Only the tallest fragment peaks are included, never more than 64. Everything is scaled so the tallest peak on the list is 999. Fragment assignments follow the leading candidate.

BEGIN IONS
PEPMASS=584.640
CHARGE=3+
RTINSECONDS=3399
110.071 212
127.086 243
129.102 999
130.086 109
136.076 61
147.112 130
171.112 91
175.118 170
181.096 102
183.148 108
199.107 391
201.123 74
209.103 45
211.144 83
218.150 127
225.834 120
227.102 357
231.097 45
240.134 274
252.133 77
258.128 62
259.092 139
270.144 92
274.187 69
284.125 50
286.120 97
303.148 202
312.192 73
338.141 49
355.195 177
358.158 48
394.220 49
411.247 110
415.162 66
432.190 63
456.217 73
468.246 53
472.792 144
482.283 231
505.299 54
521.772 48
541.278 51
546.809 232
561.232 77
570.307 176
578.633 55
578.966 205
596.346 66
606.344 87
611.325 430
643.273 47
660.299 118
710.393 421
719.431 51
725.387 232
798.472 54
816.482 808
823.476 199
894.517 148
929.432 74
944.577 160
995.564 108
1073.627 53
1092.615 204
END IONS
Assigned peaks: {"y1 +R": 175.118, "y2 +V": 274.187, "y3 +H": 411.247, "y4 +A": 482.283, "y5 +E": 611.325, "y6 +V": 710.393, "y7 +L": 823.476, "y8 +A": 894.517, "y9 +T": 995.564, "y10 +P": 1092.615, "y10^2": 546.809, "y11^2 +V": 596.346, "y13^2 +EE": 725.387, "b2 +[+43.0058]-MK": 303.148, "b3 +E": 432.190, "b4 +E": 561.232, "b5 +V": 660.299, "b8 +PTA": 929.432, "y3-NH3": 394.220, "b2-NH3": 286.120, "b3-NH3": 415.162, "b5-NH3": 643.273, "b8-H2O^2": 456.217, "precursor-H2O^3": 578.633, "precursor-NH3^3": 578.966, "internal PT-CO": 171.112, "internal PT-H2O": 181.096, "internal PT": 199.107, "internal AH": 209.103, "internal EE-CO": 231.097, "internal PTA-H2O": 252.133, "internal EE": 259.092, "internal PTA": 270.144, "internal EEV": 358.158, "Imm-H": 110.071}
Best hit: [+43.0058]-MKEEVPTALVEAHVR (0.80); else MK[+43.0058]EEVPTALVEAHVR (0.10)
From protein: SWI/SNF complex subunit SMARCC2 (SMARCC2, Q8TAQ2)
Position in protein: 703-717
Taxon: Homo sapiens
Precursor neutral mass: 1750.898 Da

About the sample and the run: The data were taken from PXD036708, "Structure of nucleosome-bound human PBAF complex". Derived from Homo sapiens. Sample details: strain: Expi293F; material: purified recombinant PBAF complex bound to acetylated nucleosome; treatment: DSS cross-linking with ADP-BeF3. Proteins were proteolysed with trypsin. The peptide ions were fragmented by HCD; the mass spectrometer was Q Exactive.